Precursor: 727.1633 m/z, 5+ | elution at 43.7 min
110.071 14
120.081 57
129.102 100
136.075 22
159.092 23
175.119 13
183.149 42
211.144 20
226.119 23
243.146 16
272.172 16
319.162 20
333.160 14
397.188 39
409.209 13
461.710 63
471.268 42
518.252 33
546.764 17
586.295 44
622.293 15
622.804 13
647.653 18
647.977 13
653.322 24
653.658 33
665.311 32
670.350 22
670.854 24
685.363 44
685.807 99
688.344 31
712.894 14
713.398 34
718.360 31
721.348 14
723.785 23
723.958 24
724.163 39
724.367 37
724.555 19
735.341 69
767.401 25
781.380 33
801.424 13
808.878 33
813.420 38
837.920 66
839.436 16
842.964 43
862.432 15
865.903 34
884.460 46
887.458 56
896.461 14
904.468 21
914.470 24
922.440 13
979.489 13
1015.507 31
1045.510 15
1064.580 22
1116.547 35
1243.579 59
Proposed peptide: GRENAHQELGYDVFNKVIADMKTMAQVDQAPR [high, 99%]
Formula: C155H247N47O50S2; Monoisotopic mass: 3630.7671 Da; Error: +3.6 ppm; Matched intensity: 56%; Cleavages seen: 22 of 31; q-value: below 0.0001; Species: Akkermansia muciniphila; Residues the ladder does not order: G1-H6, Y11-D12, A19-D20, M21-K22, Q29-A30
Fragment ions: 175.119 -> y1 +R, 272.172 -> y2 +P, 471.268 -> y4 +QA, 586.295 -> y5 +D, 685.363 -> y6 +V, 813.420 -> y7 +Q, 884.460 -> y8 +A, 1015.507 -> y9 +M, 1116.547 -> y10 +T, 688.344 -> y12^2+ +MK, 781.380 -> y14^2+ +AD, 837.920 -> y15^2+ +I, 887.458 -> y16^2+ +V, 665.311 -> b6, 333.160 -> b6^2+, 397.188 -> b7^2+ +Q, 461.710 -> b8^2+ +E, 518.252 -> b9^2+ +L, 546.764 -> b10^2+ +G, 685.807 -> b12^2+ +YD, 735.341 -> b13^2+ +V, 808.878 -> b14^2+ +F, 865.903 -> b15^2+ +N, 979.489 -> b17^2+ +KV, 653.322 -> b17^3+, 243.146 -> int. NK, 110.071 -> imm(H), 120.081 -> imm(F), 136.075 -> imm(Y), 653.658 -> b17^3+ isotope

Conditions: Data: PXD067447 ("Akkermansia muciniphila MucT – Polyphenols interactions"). This sample is of Akkermansia muciniphila ATCC BAA-835 origin. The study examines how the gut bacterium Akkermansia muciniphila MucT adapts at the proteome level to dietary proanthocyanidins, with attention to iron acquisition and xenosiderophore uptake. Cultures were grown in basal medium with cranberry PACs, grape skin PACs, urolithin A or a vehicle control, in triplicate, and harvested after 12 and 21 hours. Sample details: strain: MucT (ATCC BAA-835); material: cells; medium: basal medium; treatment: vehicle control; time: 21 h. Enzyme used for proteolysis: trypsin. Instrument and fragmentation method: Orbitrap Exploris 480, HCD.